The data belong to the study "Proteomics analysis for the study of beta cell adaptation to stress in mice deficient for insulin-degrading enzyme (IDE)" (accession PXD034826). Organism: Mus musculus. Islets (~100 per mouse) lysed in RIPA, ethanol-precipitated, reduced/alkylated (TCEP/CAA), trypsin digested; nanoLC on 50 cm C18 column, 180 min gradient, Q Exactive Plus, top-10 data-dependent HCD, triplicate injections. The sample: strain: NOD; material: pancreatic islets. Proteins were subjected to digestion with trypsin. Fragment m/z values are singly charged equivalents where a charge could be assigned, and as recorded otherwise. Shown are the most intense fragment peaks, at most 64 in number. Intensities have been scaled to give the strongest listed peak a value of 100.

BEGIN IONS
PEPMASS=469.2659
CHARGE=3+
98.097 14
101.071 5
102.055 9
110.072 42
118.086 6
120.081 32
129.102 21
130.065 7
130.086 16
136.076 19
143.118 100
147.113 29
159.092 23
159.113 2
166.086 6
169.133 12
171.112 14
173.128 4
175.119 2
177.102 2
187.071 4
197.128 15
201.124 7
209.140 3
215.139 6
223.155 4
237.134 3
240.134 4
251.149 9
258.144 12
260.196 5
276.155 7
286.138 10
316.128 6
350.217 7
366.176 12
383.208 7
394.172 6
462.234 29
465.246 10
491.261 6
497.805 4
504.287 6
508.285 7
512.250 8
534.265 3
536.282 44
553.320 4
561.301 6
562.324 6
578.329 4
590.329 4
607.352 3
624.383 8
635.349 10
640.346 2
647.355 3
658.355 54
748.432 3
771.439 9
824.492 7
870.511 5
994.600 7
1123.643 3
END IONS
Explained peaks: 147.113 -> y1; 276.155 -> y2; 462.234 -> y3; 561.301 -> y4; 658.355 -> y5; 771.439 -> y6; 870.511 -> y7; 504.287 -> y8^2; 171.112 -> b1; 286.138 -> b2; 536.282 -> b4; 635.349 -> b5; 748.432 -> b6; 129.102 -> y1-18; 130.086 -> y1-17; 640.346 -> y5-18; 143.118 -> a1; 258.144 -> a2; 508.285 -> a4; 607.352 -> a5; 169.133 -> PV-28 internal; 197.128 -> PV internal; 209.140 -> HV-28 internal; 223.155 -> LH-28 internal; 237.134 -> HV internal; 251.149 -> LH internal; 316.128 -> WE internal; 350.217 -> LHV internal; 366.176 -> DLH internal; 383.208 -> PVW internal; 465.246 -> DLHV internal; 512.250 -> PVWE internal; 102.055 -> immonium E; 110.072 -> immonium H; 159.092 -> immonium W
Likeliest peptide: (+57.02)-LDLHVIPVWEK
Estimated confidence: 0.90
Alternatives: n/a
Elemental formula: C67H104N16O17 | Calculated monoisotopic mass: 1404.7765 Da | Explained intensity: 75% | Cleavages seen: 10 of 10 | Observed mass: 1404.776 Da | Residues the ladder does not order: none